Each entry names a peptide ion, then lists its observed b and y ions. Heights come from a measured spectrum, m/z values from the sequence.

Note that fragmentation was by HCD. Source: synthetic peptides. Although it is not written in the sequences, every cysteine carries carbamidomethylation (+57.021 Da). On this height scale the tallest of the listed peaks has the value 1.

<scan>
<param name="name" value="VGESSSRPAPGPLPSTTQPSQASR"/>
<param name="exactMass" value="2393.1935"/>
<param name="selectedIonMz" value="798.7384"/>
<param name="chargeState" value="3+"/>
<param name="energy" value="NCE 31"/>
<mz>157.097 175.119 262.151 286.140 323.169 333.188 373.172 436.217 461.247 484.743 488.246 513.254 548.279 561.781 580.289 618.323 645.331 666.849 703.337 762.394 773.390 800.390 846.439 871.427 874.438 875.442 924.490 968.006 968.480 975.485 1011.522 1025.501 1055.038 1062.517 1119.559 1122.554 1148.070 1159.570 1235.638 1272.654 1419.723</mz>
<intensity>0.11 0.04 0.02 0.08 0.05 0.03 0.02 0.04 0.03 0.02 0.01 0.12 0.08 0.13 0.21 0.08 1.00 0.02 0.10 0.06 0.21 0.01 0.01 0.26 0.25 0.08 0.02 0.05 0.05 0.16 0.04 0.39 0.11 0.18 0.04 0.02 0.11 0.91 0.49 0.03 0.02</intensity>
<assignment>"b2" "y1" "y2" "b3" "y6^2" "y3" "b4" "b9^2" "y4" "b10^2" "y9^2" "b11^2" "y5" "b12^2" "y11^2" "b13^2" "y6" "b14^2" "b7" "y15^2" "y7" "b8" "y17^2" "b9" "y8" "b18^2" "y18^2" "y19^2" "b10" "y9" "y20^2" "b11" "y21^2" "y10" "y22^2" "b12" "y23^2" "y11" "b13" "y12" "b15"</assignment>
</scan>

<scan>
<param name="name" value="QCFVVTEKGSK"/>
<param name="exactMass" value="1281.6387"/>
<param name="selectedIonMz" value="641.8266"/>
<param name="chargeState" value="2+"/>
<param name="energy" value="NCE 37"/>
<mz>147.113 234.145 289.096 291.166 419.261 436.165 548.304 649.352 748.420 994.557</mz>
<intensity>0.86 0.17 0.18 0.53 0.62 0.26 0.23 1.00 0.78 0.23</intensity>
<assignment>"y1" "y2" "b2" "y3" "y4" "b3" "y5" "y6" "y7" "y9"</assignment>
</scan>

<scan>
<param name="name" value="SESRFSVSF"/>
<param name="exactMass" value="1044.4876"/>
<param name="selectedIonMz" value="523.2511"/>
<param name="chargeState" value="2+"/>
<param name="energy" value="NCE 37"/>
<mz>166.086 217.082 253.118 304.114 347.661 397.196 440.712 460.215 607.283 694.315 742.388 793.384 829.420 880.416 958.463</mz>
<intensity>1.00 0.11 0.57 0.01 0.02 0.01 0.01 0.16 0.06 0.48 0.02 0.34 0.23 0.17 0.01</intensity>
<assignment>"y1" "b2" "y2" "b3" "b6^2" "b7^2" "b8^2" "b4" "b5" "b6" "y6" "b7" "y7" "b8" "y8"</assignment>
</scan>

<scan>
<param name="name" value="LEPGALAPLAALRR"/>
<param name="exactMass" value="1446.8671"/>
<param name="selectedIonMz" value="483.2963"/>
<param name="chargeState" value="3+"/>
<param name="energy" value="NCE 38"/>
<mz>175.119 243.134 293.693 331.220 398.761 434.280 444.304 490.822 515.341 526.340 554.851 586.378 603.378 699.462 796.515 867.552 980.636</mz>
<intensity>0.30 0.12 0.01 0.01 0.51 0.34 0.01 0.20 0.04 0.27 1.00 0.06 0.60 0.04 0.30 0.07 0.01</intensity>
<assignment>"y1" "b2" "y5^2" "y2" "y7^2" "y8^2" "y3" "y9^2" "y4" "y10^2" "y11^2" "y5" "y12^2" "y6" "y7" "y8" "y9"</assignment>
</scan>

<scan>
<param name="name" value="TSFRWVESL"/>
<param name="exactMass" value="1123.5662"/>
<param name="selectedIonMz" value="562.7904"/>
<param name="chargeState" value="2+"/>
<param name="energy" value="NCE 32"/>
<mz>132.102 189.087 219.134 339.672 348.177 389.206 447.245 453.727 492.257 497.243 633.324 678.336 777.404 789.425 906.447 936.494 993.479 1023.526</mz>
<intensity>0.56 0.19 0.80 0.02 0.03 0.03 0.01 0.04 0.23 0.01 0.02 0.25 0.52 0.09 1.00 0.29 0.24 0.09</intensity>
<assignment>"y1" "b2" "y2" "b5^2" "y3" "b6^2" "y4" "b7^2" "b4" "b8^2" "y5" "b5" "b6" "y6" "b7" "y7" "b8" "y8"</assignment>
</scan>

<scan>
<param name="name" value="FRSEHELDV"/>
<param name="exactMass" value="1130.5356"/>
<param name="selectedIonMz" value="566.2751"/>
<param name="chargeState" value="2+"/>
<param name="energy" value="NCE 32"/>
<mz>118.086 233.113 304.177 306.653 329.159 346.197 391.209 393.680 450.222 475.240 507.736 520.251 612.299 657.310 741.341 786.353 899.437 1014.464</mz>
<intensity>0.03 0.10 0.02 0.01 0.50 0.01 0.01 1.00 0.26 0.01 0.66 0.17 0.02 0.41 0.01 0.31 0.04 0.05</intensity>
<assignment>"y1" "y2" "b2" "y5^2" "b5^2" "y3" "b3" "b6^2" "b7^2" "y4" "b8^2" "b4" "y5" "b5" "y6" "b6" "b7" "b8"</assignment>
</scan>

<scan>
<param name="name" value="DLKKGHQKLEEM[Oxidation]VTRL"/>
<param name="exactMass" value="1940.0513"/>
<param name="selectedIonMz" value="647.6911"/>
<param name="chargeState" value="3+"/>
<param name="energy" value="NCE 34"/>
<mz>132.102 229.118 288.203 340.198 357.213 389.251 404.227 468.275 485.308 488.319 524.817 542.330 567.813 589.338 631.842 635.354 653.859 679.389 727.377 728.882 764.397 792.930 807.447 856.977 893.440 1006.524 1134.619</mz>
<intensity>0.18 0.16 0.16 0.13 0.12 0.28 0.13 0.73 0.12 0.31 0.46 0.11 0.23 0.50 0.13 0.24 0.30 0.46 0.15 0.95 0.48 1.00 0.33 0.45 0.81 0.50 0.22</intensity>
<assignment>"y1" "b2" "y2" "b6^2" "b3" "y3" "b7^2" "b8^2" "b4" "y4" "b9^2" "b5" "y9^2" "b10^2" "y10^2" "y5" "b11^2" "b6" "b12^2" "y12^2" "y6" "y13^2" "b7" "y14^2" "y7" "y8" "y9"</assignment>
</scan>

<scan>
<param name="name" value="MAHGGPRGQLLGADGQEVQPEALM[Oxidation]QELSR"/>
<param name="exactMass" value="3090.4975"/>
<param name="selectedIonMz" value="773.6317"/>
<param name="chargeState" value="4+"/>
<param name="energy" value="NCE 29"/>
<mz>175.119 262.151 298.145 340.144 375.235 390.189 397.165 446.731 454.187 473.570 482.250 503.256 504.278 516.256 559.271 559.798 588.309 592.293 595.298 623.827 632.336 659.327 681.341 707.341 709.852 710.345 773.881 779.372 838.402 887.936 892.456 951.966 963.493 1005.505 1092.535 1100.532 1100.549 1118.589 1175.610 1189.588 1246.647 1317.647 1319.666 1361.674 1418.696</mz>
<intensity>0.04 0.07 0.08 0.07 0.06 0.01 0.02 0.03 0.01 0.06 0.01 0.07 0.04 0.03 0.11 0.15 0.11 0.01 0.54 0.14 0.09 0.02 0.30 0.01 0.17 0.10 0.61 0.12 1.00 0.25 0.10 0.23 0.09 0.04 0.06 0.03 0.03 0.06 0.01 0.67 0.03 0.07 0.02 0.03 0.02</intensity>
<assignment>"y1" "y2" "b9^3" "b3" "y3" "y6^2" "b4" "y7^2" "b5" "b15^3" "y8^2" "b10^2" "y4" "b16^3" "b17^3" "b11^2" "b12^2" "b18^3" "y10^2" "b13^2" "y5" "y11^2" "b14^2" "b7" "b15^2" "b21^3" "b16^2" "y6" "b17^2" "b18^2" "y7" "b19^2" "y8" "b10" "y9" "b22^2" "y20^2" "b11" "b12" "y10" "b13" "y11" "y24^2" "b14" "b15"</assignment>
</scan>

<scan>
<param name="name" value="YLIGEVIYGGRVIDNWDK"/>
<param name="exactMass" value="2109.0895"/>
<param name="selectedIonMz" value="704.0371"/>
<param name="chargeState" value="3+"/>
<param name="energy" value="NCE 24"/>
<mz>147.113 262.140 277.155 390.239 447.260 551.786 562.262 576.303 580.296 660.869 661.828 675.371 677.289 718.370 767.904 788.455 832.426 860.936 889.441 917.478 924.986 951.519 974.020 1102.564 1159.585 1322.649</mz>
<intensity>0.01 0.01 0.47 0.06 0.01 0.01 0.05 0.02 0.04 0.01 0.07 0.02 0.01 0.09 0.13 0.01 0.10 0.69 0.01 1.00 0.01 0.01 0.07 0.01 0.02 0.01</intensity>
<assignment>"y1" "y2" "b2" "b3" "b4" "y9^2" "y4" "b5" "y10^2" "b12^2" "y11^2" "b6" "y5" "y12^2" "y13^2" "b7" "y14^2" "y15^2" "y7" "y16^2" "b16^2" "b8" "y17^2" "y9" "y10" "y11"</assignment>
</scan>

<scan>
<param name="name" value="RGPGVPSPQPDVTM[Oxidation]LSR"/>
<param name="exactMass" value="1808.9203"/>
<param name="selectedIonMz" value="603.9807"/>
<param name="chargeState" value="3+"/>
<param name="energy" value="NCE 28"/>
<mz>175.119 262.151 282.666 326.182 368.204 374.709 375.235 438.738 467.272 467.737 522.270 544.778 564.325 580.292 594.312 623.318 651.357 672.335 722.387 748.410 798.906 837.413 876.469 934.466 1062.525 1088.548 1159.578 1246.610</mz>
<intensity>0.02 0.02 0.03 0.04 0.02 0.04 0.02 0.07 0.57 0.59 0.03 0.01 0.01 0.14 0.02 0.11 0.84 0.03 0.15 0.01 0.01 0.08 0.38 1.00 0.03 0.01 0.02 0.01</intensity>
<assignment>"y1" "y2" "b6^2" "b7^2" "b4" "b8^2" "y3" "b9^2" "b5" "y8^2" "y4" "b11^2" "b6" "y10^2" "b12^2" "y5" "b7" "y12^2" "y6" "b8" "y15^2" "y7" "b9" "y8" "y9" "b11" "y10" "y11"</assignment>
</scan>

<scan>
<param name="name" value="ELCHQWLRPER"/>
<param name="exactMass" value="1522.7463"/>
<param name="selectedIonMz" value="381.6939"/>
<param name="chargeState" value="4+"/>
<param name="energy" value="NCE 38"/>
<mz>175.119 243.134 335.703 374.537 401.214 428.743 492.772 561.302</mz>
<intensity>1.00 0.07 0.07 0.09 0.39 0.23 0.50 0.15</intensity>
<assignment>"y1" "b2" "y5^2" "y8^3" "y3" "y6^2" "y7^2" "y8^2"</assignment>
</scan>

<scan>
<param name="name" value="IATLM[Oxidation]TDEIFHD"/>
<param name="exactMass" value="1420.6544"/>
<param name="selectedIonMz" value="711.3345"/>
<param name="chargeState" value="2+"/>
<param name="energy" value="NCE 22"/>
<mz>185.128 271.104 286.176 399.260 512.208 568.750 619.274 644.816 775.326 876.373 1023.409 1136.493 1237.541</mz>
<intensity>0.21 0.20 0.42 0.16 0.17 0.22 1.00 0.27 0.26 0.52 0.61 0.21 0.30</intensity>
<assignment>"b2" "y2" "b3" "b4" "y8^2" "y9^2" "y10^2" "b11^2" "y6" "y7" "y8" "y9" "y10"</assignment>
</scan>

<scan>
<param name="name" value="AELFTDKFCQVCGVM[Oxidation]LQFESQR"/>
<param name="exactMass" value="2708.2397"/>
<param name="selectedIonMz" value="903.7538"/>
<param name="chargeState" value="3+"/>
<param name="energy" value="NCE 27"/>
<mz>175.119 201.087 303.178 314.171 390.210 519.252 577.287 620.787 666.321 670.321 677.314 685.813 794.379 907.463 1054.499 1125.011 1198.545 1210.589 1240.567 1255.087 1339.635 1370.619</mz>
<intensity>0.20 0.84 0.18 0.59 0.68 0.50 0.14 0.29 0.94 0.21 0.21 0.38 0.96 1.00 0.97 0.21 0.41 0.58 0.34 0.24 0.41 0.63</intensity>
<assignment>"y1" "b2" "y2" "b3" "y3" "y4" "y9^2" "b10^2" "y5" "b11^2" "b6" "y11^2" "y6" "y7" "y8" "y18^2" "y19^2" "y10" "b10" "y20^2" "b11" "y11"</assignment>
</scan>